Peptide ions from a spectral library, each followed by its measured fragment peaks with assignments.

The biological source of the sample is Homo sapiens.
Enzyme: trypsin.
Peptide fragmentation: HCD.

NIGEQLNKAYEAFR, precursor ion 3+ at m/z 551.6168
101.071 6 <immonium Q>
102.055 15 <immonium E>
110.072 8
120.081 56 <immonium F>
129.102 41
130.087 6
136.076 13 <immonium Y>
141.066 3
141.102 6
147.113 10
155.118 10
159.077 14
169.061 3
173.128 5
175.119 14 <y1>
183.112 13
187.072 14
187.144 3
200.139 70 <a2>
201.124 6
211.144 3
218.150 9
228.133 11 <b2>
242.187 5
302.385 3
315.131 13 <GEQ internal>
331.235 3
393.226 7 <y3>
428.220 3
428.285 25
435.203 8
463.197 9
499.320 5
506.747 7
516.937 5
522.269 8 <y4>
527.724 6
528.806 8
529.307 9
540.269 8
556.302 5 <y9²⁺>
585.849 8
611.321 6 <y10-H2O²⁺>
611.810 11 <y10-NH3²⁺>
613.371 10
614.365 6
620.328 8 <y10²⁺>
659.381 8
684.847 6 <y11²⁺>
685.335 16 <y5>
704.846 9 <y12-NH3²⁺>
713.360 100 <y12²⁺>
718.353 3
742.408 8
756.371 20 <y6>
774.896 25
785.410 6
791.409 6
884.459 9 <y7>
914.468 3
928.507 6
929.504 7
998.509 12 <y8>
1111.593 8 <y9>
Confidence: very strong

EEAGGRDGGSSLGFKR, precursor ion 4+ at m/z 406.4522
102.056 8 <a1>
110.072 9
120.081 17 <immonium F>
129.066 11 <AG internal>
129.102 58
130.087 9
136.076 19
147.113 11
157.134 8
167.082 9
173.129 51 <SL-CO internal>
175.119 34 <y1>
195.076 24
197.129 4
201.124 20 <SL internal>
207.113 8
210.365 9
213.087 21
216.135 9
231.098 12 <a2>
241.082 27 <b2-H2O>
250.153 9
254.156 17 <y4²⁺>
269.142 4
299.208 12
303.215 7 <y2>
307.176 7
310.698 11 <y5²⁺>
312.120 4 <b3-H2O>
327.885 8
345.865 18
350.210 14
354.215 10 <y6²⁺>
397.224 11
397.708 8
398.212 11
402.245 4
412.887 18 <y12³⁺>
425.890 7
431.894 93 <y13³⁺>
443.567 4
450.282 11 <y3>
455.572 44 <y14³⁺>
455.908 44 <y14³⁺+i>
492.585 7
499.300 47
504.281 4
507.304 100 <y4>
525.736 10
576.290 7
577.293 8
597.409 42
613.341 32
619.308 7
620.399 15
623.799 4
624.301 9
647.336 15 <y13²⁺>
656.272 8
658.288 4
674.279 16
707.422 8 <y6>
727.314 9
745.322 17
Confidence: very strong

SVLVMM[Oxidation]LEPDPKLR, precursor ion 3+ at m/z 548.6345
101.071 8
104.053 54 <immonium M>
110.072 19
120.081 31
129.102 50
130.069 12
133.086 28
136.076 17
147.113 8
150.058 8
157.134 8
159.113 100 <a2>
173.129 15
175.090 28
175.119 17 <y1>
177.112 12
185.165 34 <VL-CO internal>
187.108 55 <b2>
198.059 9
199.180 12
201.123 11
203.085 14
213.159 26 <VL internal>
233.130 9 <M[Oxidation]L-CO internal>
233.164 7
257.177 32 <y4²⁺>
261.126 13 <M[Oxidation]L internal>
278.153 14
279.083 21 <MM[Oxidation] internal>
300.192 25 <b3>
302.371 8
363.217 9 <y6²⁺>
365.192 8
371.228 7
378.151 8 <VMM[Oxidation] internal>
381.222 11
392.167 14 <MM[Oxidation]L internal>
406.248 12
436.230 8
473.298 8
491.238 8 <LVMM[Oxidation] internal>
495.276 7
513.352 67 <y4>
521.211 10 <MM[Oxidation]LE internal>
542.607 8
543.283 14
557.805 18 <y9²⁺>
591.322 11 <y10-CH4SO²⁺>
622.297 8
623.320 43 <y10²⁺>
672.859 16 <y11²⁺>
687.678 15
697.397 8 <y12-CH4SO²⁺>
725.431 74 <y6>
727.411 8
729.399 18 <y12²⁺>
769.368 18
813.404 18
854.471 22 <y7>
876.459 13
882.450 19
967.561 26 <y8>
968.552 7
1072.483 12
Confidence: strong
Lower-ranked matches: SVLVM[Oxidation]MLEPDPKLR: very weak

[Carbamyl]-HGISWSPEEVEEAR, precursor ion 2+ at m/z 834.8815
181.072 27 <b1>
195.087 16
238.093 47 <b2>
246.155 17 <y2>
262.201 5
306.155 36
308.169 15
323.182 18 <a3>
334.150 21
351.177 32 <b3>
375.198 8 <y3>
377.191 6
395.203 7
403.171 28
406.196 8
420.198 11 <b4-H2O>
421.181 19
438.209 14 <b4>
504.240 8 <y4>
579.266 10
589.251 11
603.309 10 <y5>
606.278 9 <b5-H2O>
607.264 8
668.312 7
676.279 13
677.271 5
693.299 5
694.290 13
711.320 7 <b6>
732.349 8 <y6>
784.392 15
784.723 8
804.373 12
805.395 8
806.434 7
813.380 99
814.929 10
815.433 11
815.921 7
817.060 24
817.380 20
817.720 8
817.867 6
821.413 7
821.929 6
822.428 19
822.744 8
825.882 8 <precursor-H2O²⁺>
826.366 38 <precursor-NH3²⁺>
828.755 5
859.446 8
912.458 5
958.444 100 <y8>
1045.476 90 <y9>
1227.568 5
1228.553 6
1231.555 45 <y10>
1263.542 10
1300.582 5 <y11-H2O>
1318.588 86 <y11>
1431.672 15 <y12>
1488.694 43 <y13>
1511.670 7
Confidence: very strong

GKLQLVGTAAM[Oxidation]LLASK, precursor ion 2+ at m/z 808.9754
122.975 8
129.103 100 <y1-H2O>
130.088 8 <y1-NH3>
136.077 58
146.268 8
147.114 10 <y1>
186.125 50 <b2>
187.146 59
198.945 10
199.110 12
203.370 10
207.114 23
215.140 11
234.146 26 <y2>
242.152 75 <LQ internal>
281.199 63 <b3-H2O>
282.183 15 <b3-NH3>
294.953 49
297.159 21
299.211 29 <b3>
300.538 11
305.185 27 <y3>
306.991 12
355.238 27 <LQL internal>
398.279 16
410.243 19 <b4-NH3>
414.819 14
418.272 20 <y4>
512.358 16 <a5>
523.323 15 <b5-NH3>
540.356 64 <b5>
639.422 64 <b6>
820.469 25 <y8>
914.534 48 <y10-CH4SO>
915.541 51 <y10-CH4SO+i>
978.537 98 <y10>
1013.615 55
1077.605 83 <y11>
1190.688 25 <y12>
1219.640 28
Confidence: very strong